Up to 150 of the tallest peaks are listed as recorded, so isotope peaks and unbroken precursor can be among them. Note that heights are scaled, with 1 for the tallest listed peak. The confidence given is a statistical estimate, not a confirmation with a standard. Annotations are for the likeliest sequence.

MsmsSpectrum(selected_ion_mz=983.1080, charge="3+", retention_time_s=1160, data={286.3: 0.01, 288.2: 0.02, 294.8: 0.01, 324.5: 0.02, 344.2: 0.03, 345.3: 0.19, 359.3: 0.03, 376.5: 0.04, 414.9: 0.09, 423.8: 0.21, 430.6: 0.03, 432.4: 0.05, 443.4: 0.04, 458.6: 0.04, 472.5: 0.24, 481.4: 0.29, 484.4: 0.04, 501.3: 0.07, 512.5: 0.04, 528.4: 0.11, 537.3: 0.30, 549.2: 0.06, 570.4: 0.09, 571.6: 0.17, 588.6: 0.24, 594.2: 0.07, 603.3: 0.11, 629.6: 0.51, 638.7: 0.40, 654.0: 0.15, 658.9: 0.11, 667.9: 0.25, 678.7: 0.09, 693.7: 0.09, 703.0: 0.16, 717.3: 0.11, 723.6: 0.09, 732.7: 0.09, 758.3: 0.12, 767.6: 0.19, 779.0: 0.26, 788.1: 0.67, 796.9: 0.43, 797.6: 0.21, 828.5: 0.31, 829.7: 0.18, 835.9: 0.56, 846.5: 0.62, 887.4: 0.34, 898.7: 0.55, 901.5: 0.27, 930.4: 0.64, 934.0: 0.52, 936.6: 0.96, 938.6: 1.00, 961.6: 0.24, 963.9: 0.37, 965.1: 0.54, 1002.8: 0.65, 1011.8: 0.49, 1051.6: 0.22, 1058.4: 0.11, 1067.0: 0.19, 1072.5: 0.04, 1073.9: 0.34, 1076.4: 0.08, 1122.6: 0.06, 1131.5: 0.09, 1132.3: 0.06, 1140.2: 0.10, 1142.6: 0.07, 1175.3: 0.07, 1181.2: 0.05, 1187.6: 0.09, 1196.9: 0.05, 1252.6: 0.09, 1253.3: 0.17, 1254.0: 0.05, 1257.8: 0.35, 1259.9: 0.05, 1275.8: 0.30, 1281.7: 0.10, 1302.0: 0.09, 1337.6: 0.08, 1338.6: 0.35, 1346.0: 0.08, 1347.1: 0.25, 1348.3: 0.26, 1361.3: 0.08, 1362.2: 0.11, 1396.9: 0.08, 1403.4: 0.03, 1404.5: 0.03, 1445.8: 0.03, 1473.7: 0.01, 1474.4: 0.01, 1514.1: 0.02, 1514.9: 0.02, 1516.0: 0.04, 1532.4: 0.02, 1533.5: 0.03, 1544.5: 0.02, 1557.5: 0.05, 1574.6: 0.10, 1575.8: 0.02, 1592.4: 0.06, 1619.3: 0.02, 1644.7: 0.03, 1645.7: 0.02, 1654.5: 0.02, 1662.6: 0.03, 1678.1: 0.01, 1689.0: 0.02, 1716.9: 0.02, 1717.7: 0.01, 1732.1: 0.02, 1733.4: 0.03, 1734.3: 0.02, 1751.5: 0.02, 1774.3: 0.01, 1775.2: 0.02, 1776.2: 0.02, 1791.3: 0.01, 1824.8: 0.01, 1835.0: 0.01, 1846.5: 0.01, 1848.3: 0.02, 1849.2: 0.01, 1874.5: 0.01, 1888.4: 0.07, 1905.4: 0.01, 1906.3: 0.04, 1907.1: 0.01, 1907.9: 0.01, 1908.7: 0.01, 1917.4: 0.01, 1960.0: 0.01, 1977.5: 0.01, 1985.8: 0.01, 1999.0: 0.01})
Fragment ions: 936.6 b(11)^2, 1002.8 y(16)^2 or b(13)-H3PO4^2, 846.5 y(7), 629.6 b(7)-H3PO4^2, 796.9 y(13)^2, 1257.8 b(7)-H3PO4, 1338.6 b(19)-H3PO4^2 or b(7)-NH3, 887.4 b(11)-H3PO4^2 or b(18)^3, 537.3 b(5)^2, 481.4 y(8)^2, 667.9 y(11)^2, 961.6 y(8), 588.6 y(5), 1051.6 b(13)^2, 423.8 y(7)^2, 345.3 b(1), 1067.0 y(17)^2 or b(14)-H3PO4^2, 758.3 b(9)-H3PO4^2, 603.3 y(10)^2, 658.9 y(11)-H2O^2, 717.3 y(6), 1281.7 b(18)-H3PO4^2, 1131.5 b(15)-H3PO4^2, 678.7 b(7)^2, 1187.6 y(10)-H2O, 693.7 b(8)-H3PO4^2, 732.7 y(12)^2, 1302.0 y(19)^2, 1252.6 b(17)^2, 1076.4 y(9), 1337.6 b(7)-H2O, 1175.3 b(16)-H3PO4^2, 1142.6 b(6)-H3PO4, 594.2 y(10)-H2O^2, 501.3 y(4), 484.4 y(4)-NH3, 1644.7 b(10)-H3PO4, 359.3 y(6)^2, 288.2 y(2), 1645.7 b(10)-H3PO4 M+1
Peptide candidates:
1) [TMT6plex]-DIK[TMT6plex]EES[Phospho]DEEEEDDEESGRLR, probability 0.99
Monoisotopic mass: 2946.3021 Da
Mass error: +0.0 ppm
Matched intensity: 41%
Bonds covered: 14 of 19
Source protein: RNA-binding protein 33 (RBM33, Q96EV2)
Location: 200-219
Protein's organism: Homo sapiens
Precursor neutral mass: 2946.302 Da
Order not fixed by the main ion series: I2-E5, S6-D7, L19-R20

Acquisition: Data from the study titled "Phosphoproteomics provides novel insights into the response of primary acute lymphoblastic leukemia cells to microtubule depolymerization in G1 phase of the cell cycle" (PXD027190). The specimen is from Homo sapiens. Recorded for this sample: strain: ALL-5 primary acute lymphoblastic leukemia cells; material: cells (G1 phase, elutriated); health: acute lymphoblastic leukemia; medium: Iscove's Modified Dulbecco's Medium with supplements; extract: phosphopeptide enriched (TiO2 and Fe-NTA). The digestion used trypsin. Spectrometer: Orbitrap Fusion Lumos. MS2 resolution: low (0.5 m/z tolerance).